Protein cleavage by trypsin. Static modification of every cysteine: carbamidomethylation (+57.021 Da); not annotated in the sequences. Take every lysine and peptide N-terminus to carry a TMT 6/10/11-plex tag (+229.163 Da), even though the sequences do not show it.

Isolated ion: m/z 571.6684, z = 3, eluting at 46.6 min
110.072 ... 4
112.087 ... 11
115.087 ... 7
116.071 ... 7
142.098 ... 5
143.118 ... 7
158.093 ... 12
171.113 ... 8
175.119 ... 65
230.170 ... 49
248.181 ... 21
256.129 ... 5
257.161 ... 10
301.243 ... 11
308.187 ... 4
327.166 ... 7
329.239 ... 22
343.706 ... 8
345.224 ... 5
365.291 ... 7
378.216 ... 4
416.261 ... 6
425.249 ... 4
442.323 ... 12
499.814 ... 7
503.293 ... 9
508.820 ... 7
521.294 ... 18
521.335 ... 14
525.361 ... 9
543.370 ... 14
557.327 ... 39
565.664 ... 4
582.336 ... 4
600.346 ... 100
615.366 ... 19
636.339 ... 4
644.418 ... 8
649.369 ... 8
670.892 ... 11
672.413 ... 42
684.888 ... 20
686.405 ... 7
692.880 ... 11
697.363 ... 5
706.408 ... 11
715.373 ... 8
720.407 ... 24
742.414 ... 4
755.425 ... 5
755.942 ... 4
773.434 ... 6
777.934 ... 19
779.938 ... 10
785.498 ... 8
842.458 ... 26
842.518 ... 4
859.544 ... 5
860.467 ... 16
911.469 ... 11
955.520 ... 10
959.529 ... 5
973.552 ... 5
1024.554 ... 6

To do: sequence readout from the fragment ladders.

In neutral form, the 3+ precursor at m/z 571.6684 has a mass of 1711.983 Da.

y ladder, read from the C-terminal end, beginning with water plus a proton (19.018):
y1 175.119: +156.101 = R
y3 345.224: +170.105 = a mass that would fit A + V, or G + L/I
y4 416.261: +71.037 = A
y5 503.293: +87.032 = S
y6 600.346: +97.053 = P
y7 715.373: +115.027 = D
What is left from the last y ion to MH+: 997.62 = a stretch of undetermined residues

b series, read from the N-terminus, starting from a proton (1.007):
b1 329.239: +328.232 = V with the terminal +229.16
b2 442.323: +113.084 = L/I
b3 543.370: +101.047 = T
b4 672.413: +129.043 = E
b5 785.498: +113.085 = L/I
b6 842.518: +57.020 = G

Across the two ladders, b 842.518 to the complement of y 715.373: 156.11 = R

So far the sequence reads VLTELGRDPSA[170.105 Da]R, with masses in place of the unread parts. Each L may be isoleucine.

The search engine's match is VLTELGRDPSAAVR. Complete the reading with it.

170.105 Da is AV, whose residues add up to 170.106.
Whole peptide: calculated 1711.978 Da, measured 1711.983.

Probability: 99%
Interpreted peaks: 112.087 = imm R-NH3, 143.118 = int LG-CO, 158.093 = y1-NH3, 171.113 = int LG, 175.119 = y1, 230.170 = tag ion, 256.129 = int PSA, 257.161 = y2-NH3, 301.243 = a1, 327.166 = int PSAA, 329.239 = b1, 345.224 = y3, 416.261 = y4, 442.323 = b2, 499.814 = b7(2+), 503.293 = y5, 521.294 = y10(2+), 525.361 = b3-H2O, 543.370 = b3, 557.327 = b8(2+), 565.664 = prec-H2O(3+), 582.336 = y6-H2O, 600.346 = y6, 636.339 = y12(2+), 644.418 = a4, 649.369 = b10(2+), 672.413 = b4, 684.888 = b11(2+), 692.880 = y13(2+), 697.363 = y7-H2O, 715.373 = y7, 720.407 = b12(2+), 785.498 = b5, 842.518 = b6, 911.469 = y9-NH3, 1024.554 = y10-NH3